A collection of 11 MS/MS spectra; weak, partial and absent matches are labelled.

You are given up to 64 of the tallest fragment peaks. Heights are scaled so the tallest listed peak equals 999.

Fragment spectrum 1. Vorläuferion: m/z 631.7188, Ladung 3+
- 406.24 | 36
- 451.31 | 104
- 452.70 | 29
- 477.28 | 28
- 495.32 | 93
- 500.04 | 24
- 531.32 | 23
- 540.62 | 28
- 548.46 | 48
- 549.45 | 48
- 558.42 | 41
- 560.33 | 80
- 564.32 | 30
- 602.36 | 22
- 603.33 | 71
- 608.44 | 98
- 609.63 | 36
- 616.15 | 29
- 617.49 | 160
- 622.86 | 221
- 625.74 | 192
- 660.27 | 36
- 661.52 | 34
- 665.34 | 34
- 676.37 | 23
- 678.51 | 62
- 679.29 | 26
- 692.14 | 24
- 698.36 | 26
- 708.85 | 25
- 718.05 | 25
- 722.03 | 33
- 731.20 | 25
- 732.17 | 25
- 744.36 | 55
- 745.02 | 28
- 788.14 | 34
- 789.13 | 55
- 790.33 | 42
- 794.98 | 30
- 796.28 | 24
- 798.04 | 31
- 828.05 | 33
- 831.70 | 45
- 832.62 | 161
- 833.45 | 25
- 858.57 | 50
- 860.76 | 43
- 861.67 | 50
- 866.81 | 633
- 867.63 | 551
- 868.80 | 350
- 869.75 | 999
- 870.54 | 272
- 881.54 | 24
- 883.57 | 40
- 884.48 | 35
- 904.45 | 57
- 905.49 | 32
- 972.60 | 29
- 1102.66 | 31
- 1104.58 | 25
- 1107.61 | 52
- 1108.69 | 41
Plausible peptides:
#1 [TMTpro]-TAVSGIRPENLK[TMTpro], 99%
Ion assignments: 451.31 y1, 564.32 y2, 678.51 y3, 904.45 y5, 406.24 b1, 477.28 b2, 495.32 b7^2, 608.44 b9^2, 625.74 parent-H2O^3, 905.49 y5 13C

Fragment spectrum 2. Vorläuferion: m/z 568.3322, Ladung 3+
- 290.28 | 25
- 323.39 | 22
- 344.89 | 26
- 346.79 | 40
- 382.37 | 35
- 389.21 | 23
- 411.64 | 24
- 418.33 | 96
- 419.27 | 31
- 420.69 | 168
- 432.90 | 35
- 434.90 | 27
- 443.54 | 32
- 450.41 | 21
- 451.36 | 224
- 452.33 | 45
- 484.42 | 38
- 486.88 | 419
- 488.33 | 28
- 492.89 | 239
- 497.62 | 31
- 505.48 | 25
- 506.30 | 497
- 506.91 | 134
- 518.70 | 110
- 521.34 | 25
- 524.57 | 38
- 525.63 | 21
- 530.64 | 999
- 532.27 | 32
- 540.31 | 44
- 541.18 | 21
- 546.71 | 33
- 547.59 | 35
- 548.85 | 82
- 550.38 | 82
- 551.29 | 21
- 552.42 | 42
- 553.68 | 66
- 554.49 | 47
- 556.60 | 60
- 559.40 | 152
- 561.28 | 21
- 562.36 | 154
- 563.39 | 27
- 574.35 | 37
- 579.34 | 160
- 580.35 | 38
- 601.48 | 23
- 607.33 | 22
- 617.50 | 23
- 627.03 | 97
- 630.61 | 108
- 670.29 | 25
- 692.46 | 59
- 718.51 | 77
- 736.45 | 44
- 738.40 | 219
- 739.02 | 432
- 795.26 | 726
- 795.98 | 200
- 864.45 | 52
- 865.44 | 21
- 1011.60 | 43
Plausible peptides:
#1 [TMTpro]-NLGFQM[Oxidation]LQK[TMTpro], 90%
Ion assignments: 451.36 y1, 579.34 y2, 692.46 y3, 420.69 y4^2, 484.42 y5^2, 532.27 b2, 736.45 b4, 864.45 b5, 1011.60 b6, 506.30 b6^2, 627.03 b8^2, 452.33 y1 13C, 580.35 y2 13C, 865.44 b5 13C

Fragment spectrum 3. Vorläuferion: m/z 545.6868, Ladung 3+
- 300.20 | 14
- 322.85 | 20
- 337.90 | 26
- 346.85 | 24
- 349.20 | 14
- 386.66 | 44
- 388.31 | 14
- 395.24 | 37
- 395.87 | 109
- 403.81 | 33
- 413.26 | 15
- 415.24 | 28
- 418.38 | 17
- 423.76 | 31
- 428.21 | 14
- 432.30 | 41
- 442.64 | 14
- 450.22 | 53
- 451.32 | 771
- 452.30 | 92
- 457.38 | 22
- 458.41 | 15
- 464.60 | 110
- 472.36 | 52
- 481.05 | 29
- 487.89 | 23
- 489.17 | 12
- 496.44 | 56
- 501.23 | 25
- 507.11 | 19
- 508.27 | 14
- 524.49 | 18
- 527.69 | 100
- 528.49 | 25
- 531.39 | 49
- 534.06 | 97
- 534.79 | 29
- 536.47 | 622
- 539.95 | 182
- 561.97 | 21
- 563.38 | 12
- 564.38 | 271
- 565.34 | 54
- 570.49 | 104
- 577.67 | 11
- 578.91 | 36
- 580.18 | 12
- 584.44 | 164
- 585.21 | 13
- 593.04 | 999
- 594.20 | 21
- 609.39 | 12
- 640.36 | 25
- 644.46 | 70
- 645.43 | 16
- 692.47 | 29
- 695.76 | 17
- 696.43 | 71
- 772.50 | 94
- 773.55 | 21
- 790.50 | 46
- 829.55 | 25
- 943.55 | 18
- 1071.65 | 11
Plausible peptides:
#1 [TMTpro]-LILQGNQIK[TMTpro], 99%
Ion assignments: 451.32 y1, 564.38 y2, 692.47 y3, 346.85 y3^2, 403.81 y4^2, 432.30 y5^2, 496.44 y6^2, 531.39 b2, 644.46 b3, 772.50 b4, 386.66 b4^2, 829.55 b5, 415.24 b5^2, 943.55 b6, 472.36 b6^2, 1071.65 b7, 536.47 b7^2, 593.04 b8^2, 527.69 b7-H2O^2 or b7-NH3^2, 539.95 parent-H2O^3, 452.30 y1 13C, 565.34 y2 13C, 645.43 b3 13C, 773.55 b4 13C

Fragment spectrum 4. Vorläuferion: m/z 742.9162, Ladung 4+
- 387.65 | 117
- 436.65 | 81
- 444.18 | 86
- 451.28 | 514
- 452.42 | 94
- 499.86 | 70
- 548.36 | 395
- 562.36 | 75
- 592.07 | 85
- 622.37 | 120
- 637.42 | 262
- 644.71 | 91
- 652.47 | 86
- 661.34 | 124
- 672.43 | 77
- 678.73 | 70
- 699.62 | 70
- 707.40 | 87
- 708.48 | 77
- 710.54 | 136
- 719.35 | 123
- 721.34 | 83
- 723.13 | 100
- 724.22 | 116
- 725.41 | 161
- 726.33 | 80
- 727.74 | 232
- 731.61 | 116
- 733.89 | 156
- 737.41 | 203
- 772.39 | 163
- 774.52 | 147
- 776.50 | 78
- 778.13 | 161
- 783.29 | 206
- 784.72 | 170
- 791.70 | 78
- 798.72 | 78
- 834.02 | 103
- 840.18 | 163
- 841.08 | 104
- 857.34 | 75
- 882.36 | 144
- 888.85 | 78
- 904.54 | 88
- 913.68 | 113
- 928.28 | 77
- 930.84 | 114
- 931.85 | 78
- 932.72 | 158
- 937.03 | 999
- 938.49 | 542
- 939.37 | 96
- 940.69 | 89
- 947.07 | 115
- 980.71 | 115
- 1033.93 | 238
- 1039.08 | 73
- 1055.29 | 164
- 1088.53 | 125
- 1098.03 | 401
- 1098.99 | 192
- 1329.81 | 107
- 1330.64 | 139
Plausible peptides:
#1 [TMTpro]-AMDDGVK[TMTpro]ELLTVGQEHWK[TMTpro], 99%
Ion assignments: 451.28 y1, 637.42 y2, 774.52 y3, 1088.53 y6, 1039.08 y12^2, 783.29 y15^3, 622.37 b3, 737.41 b4, 784.72 b9^2, 1033.93 b14^2, 1098.03 b15^2, 719.35 b4-H2O, 452.42 y1 13C

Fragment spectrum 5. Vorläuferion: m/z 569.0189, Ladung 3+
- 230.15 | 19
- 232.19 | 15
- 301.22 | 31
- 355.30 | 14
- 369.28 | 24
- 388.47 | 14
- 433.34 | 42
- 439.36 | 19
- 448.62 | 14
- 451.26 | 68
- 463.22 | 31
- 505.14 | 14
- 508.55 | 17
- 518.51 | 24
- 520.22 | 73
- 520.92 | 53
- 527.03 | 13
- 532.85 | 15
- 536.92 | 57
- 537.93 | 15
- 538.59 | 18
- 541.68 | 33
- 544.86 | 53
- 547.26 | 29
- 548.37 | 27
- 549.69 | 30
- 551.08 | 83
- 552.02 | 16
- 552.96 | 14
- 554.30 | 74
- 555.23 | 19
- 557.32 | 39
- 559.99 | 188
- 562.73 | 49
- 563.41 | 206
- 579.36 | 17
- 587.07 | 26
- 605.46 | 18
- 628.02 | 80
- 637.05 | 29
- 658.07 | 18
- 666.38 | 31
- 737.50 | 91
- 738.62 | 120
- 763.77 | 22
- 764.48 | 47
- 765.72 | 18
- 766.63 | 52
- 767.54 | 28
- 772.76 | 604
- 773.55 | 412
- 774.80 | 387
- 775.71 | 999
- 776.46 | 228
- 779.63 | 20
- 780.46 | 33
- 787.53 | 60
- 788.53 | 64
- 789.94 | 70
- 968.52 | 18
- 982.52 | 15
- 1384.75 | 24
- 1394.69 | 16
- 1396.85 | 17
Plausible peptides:
#1 [TMTpro]-K[TMTpro]TSNSQK[TMTpro], 80%
#2 [TMTpro]-SK[TMTpro]TNSQK[TMTpro], 5%
More than one sequence is compatible with the scan.
Ion assignments, taking the likeliest candidate: 451.26 y1, 666.38 y3, 780.46 y4, 968.52 y6, 737.50 b1, 369.28 b1^2, 463.22 b3^2, 520.22 b4^2, 628.02 b6^2, 433.34 y1-H2O, 563.41 parent-H2O^3

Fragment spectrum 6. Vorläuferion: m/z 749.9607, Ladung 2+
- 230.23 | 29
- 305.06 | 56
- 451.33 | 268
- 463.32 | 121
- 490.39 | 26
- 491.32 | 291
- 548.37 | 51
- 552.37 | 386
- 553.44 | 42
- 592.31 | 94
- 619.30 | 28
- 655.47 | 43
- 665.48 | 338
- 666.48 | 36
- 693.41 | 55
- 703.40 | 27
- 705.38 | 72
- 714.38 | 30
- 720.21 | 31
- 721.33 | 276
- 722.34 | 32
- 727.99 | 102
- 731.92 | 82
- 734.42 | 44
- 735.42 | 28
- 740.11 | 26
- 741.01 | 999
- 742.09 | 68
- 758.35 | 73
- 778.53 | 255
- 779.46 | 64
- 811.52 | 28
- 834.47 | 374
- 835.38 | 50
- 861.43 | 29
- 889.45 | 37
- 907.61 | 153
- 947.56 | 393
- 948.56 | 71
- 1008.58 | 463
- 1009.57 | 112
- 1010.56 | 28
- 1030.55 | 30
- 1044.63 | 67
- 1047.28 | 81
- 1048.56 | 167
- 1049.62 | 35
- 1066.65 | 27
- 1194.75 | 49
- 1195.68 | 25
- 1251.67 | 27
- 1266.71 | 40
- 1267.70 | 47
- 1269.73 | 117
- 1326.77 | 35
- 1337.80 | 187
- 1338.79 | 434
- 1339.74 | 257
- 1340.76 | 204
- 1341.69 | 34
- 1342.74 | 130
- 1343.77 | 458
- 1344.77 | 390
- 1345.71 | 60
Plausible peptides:
#1 [TMTpro]-WTEILTK[TMTpro], 99%
Ion assignments: 451.33 y1, 552.37 y2, 665.48 y3, 778.53 y4, 907.61 y5, 1008.58 y6, 491.32 b1, 592.31 b2, 721.33 b3, 834.47 b4, 947.56 b5, 1048.56 b6, 703.40 b3-H2O, 1030.55 b6-H2O, 463.32 a1, 693.41 a3, 741.01 parent-H2O^2, 553.44 y2 13C, 666.48 y3 13C, 722.34 b3 13C, 779.46 y4 13C, 835.38 b4 13C, 948.56 b5 13C, 1009.57 y6 13C, 1049.62 b6 13C

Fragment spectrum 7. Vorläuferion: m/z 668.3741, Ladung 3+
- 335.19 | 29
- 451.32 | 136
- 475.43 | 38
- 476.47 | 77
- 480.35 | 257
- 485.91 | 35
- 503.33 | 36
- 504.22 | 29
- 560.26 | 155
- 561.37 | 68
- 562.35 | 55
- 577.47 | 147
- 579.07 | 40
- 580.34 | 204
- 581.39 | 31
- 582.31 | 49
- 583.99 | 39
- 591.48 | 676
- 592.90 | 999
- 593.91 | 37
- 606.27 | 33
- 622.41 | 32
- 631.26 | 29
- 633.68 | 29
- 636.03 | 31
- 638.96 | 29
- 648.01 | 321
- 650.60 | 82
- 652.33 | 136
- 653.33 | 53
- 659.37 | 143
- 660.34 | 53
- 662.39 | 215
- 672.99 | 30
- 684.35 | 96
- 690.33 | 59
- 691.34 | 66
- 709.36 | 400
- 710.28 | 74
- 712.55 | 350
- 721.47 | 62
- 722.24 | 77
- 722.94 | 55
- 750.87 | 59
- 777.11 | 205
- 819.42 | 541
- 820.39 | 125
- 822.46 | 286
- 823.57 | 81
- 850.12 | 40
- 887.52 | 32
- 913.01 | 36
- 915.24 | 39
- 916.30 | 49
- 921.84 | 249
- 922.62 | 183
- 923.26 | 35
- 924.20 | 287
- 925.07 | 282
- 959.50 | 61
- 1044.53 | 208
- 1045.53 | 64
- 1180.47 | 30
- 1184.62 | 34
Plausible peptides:
#1 [TMTpro]-GLSQEPGAHLEEK[TMTpro], 99%
Ion assignments: 451.32 y1, 580.34 y2, 709.36 y3, 822.46 y4, 959.50 y5, 480.35 y5^2, 1184.62 y8, 592.90 y8^2, 721.47 y10^2, 690.33 b4, 819.42 b5, 1044.53 b8, 591.48 b9^2, 648.01 b10^2, 712.55 b11^2, 777.11 b12^2, 691.34 y3-H2O, 581.39 y2 13C, 710.28 y3 13C, 820.39 b5 13C, 823.57 y4 13C, 1045.53 b8 13C

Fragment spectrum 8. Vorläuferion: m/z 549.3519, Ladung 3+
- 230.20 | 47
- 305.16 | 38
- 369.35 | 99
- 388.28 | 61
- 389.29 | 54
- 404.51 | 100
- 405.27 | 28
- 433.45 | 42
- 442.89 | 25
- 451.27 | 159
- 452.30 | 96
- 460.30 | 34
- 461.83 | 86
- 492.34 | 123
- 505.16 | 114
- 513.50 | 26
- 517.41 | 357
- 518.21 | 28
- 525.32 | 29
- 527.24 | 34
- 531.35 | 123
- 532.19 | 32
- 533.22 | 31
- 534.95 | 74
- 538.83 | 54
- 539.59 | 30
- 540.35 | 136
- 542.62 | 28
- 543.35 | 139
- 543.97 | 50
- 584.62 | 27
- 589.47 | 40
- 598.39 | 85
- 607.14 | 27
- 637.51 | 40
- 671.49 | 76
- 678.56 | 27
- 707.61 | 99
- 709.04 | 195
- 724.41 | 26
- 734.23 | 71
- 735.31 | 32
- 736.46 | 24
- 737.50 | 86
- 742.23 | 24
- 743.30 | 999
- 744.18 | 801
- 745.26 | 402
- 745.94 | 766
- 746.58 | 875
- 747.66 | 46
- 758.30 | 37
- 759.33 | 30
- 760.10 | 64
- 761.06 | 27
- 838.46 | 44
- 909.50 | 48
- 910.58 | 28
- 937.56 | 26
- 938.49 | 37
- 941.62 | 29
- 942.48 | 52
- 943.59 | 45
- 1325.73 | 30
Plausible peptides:
#1 [TMTpro]-K[TMTpro]AGGSSVK[TMTpro], 99%
Ion assignments: 451.27 y1, 637.51 y3, 724.41 y4, 838.46 y6, 909.50 y7, 737.50 b1, 369.35 b1^2, 461.83 b4^2, 505.16 b5^2, 598.39 b7^2, 543.35 parent-H2O^3, 910.58 y7 13C

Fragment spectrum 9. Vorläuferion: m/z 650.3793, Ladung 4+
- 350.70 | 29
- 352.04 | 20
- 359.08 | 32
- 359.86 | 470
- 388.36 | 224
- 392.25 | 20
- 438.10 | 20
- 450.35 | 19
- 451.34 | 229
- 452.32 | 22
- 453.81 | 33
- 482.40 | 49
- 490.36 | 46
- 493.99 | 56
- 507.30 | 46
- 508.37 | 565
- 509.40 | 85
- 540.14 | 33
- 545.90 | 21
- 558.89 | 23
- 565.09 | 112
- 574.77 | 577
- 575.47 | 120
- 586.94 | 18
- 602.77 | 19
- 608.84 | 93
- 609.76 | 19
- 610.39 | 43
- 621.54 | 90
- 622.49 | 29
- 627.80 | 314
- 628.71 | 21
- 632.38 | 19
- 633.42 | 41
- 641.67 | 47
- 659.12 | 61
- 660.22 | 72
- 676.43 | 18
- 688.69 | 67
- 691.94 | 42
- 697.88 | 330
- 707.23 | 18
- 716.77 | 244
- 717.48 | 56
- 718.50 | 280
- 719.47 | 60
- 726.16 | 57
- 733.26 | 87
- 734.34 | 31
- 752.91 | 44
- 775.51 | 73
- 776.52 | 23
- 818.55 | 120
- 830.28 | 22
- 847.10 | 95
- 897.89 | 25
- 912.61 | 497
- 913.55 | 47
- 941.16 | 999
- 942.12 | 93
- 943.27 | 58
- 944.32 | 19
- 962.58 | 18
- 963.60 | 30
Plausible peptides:
#1 [TMTpro]-SPQVK[TMTpro]PASTMGMGPLGK[TMTpro], 99%
Ion assignments: 451.34 y1, 508.37 y2, 621.54 y3, 718.50 y4, 359.86 y4^2, 775.51 y5, 388.36 y5^2, 453.81 y6^2, 963.60 y7, 392.25 b1, 574.77 b5^2, 818.55 b10^2, 847.10 b11^2, 912.61 b12^2, 941.16 b13^2, 490.36 y2-H2O, 452.32 y1 13C, 509.40 y2 13C, 622.49 y3 13C, 719.47 y4 13C, 776.52 y5 13C

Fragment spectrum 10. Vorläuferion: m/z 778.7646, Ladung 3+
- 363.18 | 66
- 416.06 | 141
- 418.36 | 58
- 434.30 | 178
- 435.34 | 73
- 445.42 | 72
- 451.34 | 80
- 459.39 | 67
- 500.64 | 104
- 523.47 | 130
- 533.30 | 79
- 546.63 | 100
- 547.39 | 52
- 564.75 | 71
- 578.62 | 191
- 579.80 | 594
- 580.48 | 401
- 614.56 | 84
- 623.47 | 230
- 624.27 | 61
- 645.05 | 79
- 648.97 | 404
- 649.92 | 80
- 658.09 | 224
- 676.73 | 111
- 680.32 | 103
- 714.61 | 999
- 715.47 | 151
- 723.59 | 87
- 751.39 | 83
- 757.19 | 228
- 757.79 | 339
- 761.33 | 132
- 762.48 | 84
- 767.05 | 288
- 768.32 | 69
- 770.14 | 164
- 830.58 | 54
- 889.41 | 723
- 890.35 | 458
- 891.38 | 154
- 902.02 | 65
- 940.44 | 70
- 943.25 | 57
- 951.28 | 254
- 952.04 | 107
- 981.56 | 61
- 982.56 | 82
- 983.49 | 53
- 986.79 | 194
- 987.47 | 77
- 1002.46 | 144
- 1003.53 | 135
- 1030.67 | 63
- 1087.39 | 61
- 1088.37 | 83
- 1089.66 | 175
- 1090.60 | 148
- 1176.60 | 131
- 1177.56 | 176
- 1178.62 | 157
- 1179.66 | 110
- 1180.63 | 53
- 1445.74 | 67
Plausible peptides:
#1 [TMTpro]-VQVQASQLSSLPQMVASTR, 99%
Ion assignments: 363.18 y3, 434.30 y4, 533.30 y5, 889.41 y8, 445.42 y8^2, 1002.46 y9, 1089.66 y10, 1176.60 y11, 830.58 b5, 523.47 b7^2, 623.47 b9^2, 1445.74 b11, 723.59 b11^2, 951.28 b15^2, 986.79 b16^2, 658.09 b10-H2O^2, 714.61 b11-H2O^2, 579.80 y11-H2O^2 or b8^2, 614.56 b9-H2O^2 or b3-NH3, 435.34 y4 13C, 890.35 y8 13C, 1090.60 y10 13C

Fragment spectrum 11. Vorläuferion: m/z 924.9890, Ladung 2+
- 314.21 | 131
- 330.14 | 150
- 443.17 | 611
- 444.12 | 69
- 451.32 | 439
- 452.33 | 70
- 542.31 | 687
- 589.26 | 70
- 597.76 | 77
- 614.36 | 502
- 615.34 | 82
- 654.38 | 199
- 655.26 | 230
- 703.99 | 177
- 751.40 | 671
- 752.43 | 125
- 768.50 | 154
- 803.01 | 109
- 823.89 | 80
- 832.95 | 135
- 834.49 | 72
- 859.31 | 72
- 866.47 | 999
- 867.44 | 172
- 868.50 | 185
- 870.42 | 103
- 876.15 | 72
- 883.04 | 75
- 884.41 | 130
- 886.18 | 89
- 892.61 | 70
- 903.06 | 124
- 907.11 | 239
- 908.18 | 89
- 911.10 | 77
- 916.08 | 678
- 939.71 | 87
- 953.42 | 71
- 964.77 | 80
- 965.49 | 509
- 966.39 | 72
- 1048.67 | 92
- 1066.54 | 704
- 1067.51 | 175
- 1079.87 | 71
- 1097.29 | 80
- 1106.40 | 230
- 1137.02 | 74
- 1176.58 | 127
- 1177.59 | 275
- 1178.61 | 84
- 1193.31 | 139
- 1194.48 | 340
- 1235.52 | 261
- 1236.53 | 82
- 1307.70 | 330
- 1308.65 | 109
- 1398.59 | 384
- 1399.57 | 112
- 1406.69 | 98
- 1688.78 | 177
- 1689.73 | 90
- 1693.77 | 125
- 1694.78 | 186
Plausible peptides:
#1 [Acetyl]-AAEEVLQTVDHYK[TMTpro], 99%
Ion assignments: 451.32 y1, 614.36 y2, 751.40 y3, 866.47 y4, 965.49 y5, 1066.54 y6, 1194.48 y7, 597.76 y7^2, 1307.70 y8, 654.38 y8^2, 1406.69 y9, 703.99 y9^2, 768.50 y10^2, 832.95 y11^2, 868.50 y12^2, 314.21 b3, 443.17 b4, 542.31 b5, 655.26 b6, 884.41 b8, 1235.52 b11, 1398.59 b12, 1176.58 y7-H2O, 1177.59 y7-NH3, 823.89 y11-H2O^2, 916.08 parent-H2O^2, 444.12 b4 13C, 452.33 y1 13C, 615.34 y2 13C, 752.43 y3 13C, 867.44 y4 13C, 1067.51 y6 13C, 1178.61 y7-NH3 13C, 1236.53 b11 13C, 1308.65 y8 13C, 1399.57 b12 13C

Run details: Organism(s): Homo sapiens. Recorded for this sample: strain: neuroblastoma cell line expressing inducible ALK-BirA*; material: cells; extract: streptavidin pull-down of biotinylated proteins. Enzyme: trypsin. How were the spectra acquired? On Orbitrap Fusion Lumos, using CID. Low-resolution MS/MS; allow 0.5 m/z on fragment masses.